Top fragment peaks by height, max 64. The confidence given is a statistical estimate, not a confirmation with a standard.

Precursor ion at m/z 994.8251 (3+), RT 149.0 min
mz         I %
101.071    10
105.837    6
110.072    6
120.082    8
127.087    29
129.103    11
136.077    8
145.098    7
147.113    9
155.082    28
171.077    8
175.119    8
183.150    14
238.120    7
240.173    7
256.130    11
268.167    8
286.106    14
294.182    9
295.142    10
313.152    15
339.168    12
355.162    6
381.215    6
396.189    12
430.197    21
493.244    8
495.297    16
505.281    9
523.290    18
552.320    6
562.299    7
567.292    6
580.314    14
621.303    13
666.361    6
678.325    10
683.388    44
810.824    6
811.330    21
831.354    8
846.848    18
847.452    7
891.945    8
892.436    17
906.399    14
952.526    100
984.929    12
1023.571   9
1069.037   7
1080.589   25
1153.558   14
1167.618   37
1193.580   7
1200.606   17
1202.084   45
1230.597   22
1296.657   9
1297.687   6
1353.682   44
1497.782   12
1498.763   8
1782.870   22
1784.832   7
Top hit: no confident match

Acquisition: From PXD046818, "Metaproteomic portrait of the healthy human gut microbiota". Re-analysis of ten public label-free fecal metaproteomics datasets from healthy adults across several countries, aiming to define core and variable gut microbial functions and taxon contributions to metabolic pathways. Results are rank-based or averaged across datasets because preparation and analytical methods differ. Conditions of this sample: organism: human gut metagenome; material: feces; clinical group: healthy. Protease for the digest: trypsin. MS instrument: orbitrap | fragmentation: HCD.